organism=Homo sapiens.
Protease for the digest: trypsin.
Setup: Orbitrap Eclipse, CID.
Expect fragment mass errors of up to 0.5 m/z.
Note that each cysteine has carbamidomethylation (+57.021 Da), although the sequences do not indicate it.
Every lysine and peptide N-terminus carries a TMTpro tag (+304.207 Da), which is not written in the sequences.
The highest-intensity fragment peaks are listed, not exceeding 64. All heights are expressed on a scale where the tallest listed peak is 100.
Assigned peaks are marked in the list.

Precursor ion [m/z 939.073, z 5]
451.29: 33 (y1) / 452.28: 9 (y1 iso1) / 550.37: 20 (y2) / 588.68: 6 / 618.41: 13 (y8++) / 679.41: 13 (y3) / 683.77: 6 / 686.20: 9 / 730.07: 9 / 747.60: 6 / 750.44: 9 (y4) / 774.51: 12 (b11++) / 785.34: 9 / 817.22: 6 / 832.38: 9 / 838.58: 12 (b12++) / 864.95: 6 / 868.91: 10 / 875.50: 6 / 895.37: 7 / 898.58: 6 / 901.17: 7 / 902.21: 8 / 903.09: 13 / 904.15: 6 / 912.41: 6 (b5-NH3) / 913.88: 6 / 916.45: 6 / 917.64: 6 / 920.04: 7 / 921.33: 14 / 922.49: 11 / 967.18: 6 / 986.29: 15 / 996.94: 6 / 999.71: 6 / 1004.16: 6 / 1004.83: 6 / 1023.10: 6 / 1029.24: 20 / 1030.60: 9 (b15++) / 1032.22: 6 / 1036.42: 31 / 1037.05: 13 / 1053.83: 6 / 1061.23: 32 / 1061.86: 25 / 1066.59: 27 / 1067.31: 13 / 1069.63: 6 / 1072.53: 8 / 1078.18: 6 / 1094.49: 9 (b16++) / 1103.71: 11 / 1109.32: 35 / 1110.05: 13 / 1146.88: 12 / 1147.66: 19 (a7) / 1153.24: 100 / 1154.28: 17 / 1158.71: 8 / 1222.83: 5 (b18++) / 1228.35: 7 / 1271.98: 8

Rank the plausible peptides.
- TQHEEFVTSLAQQQQQQQQQQQQLQMPQMEAEVK (secure)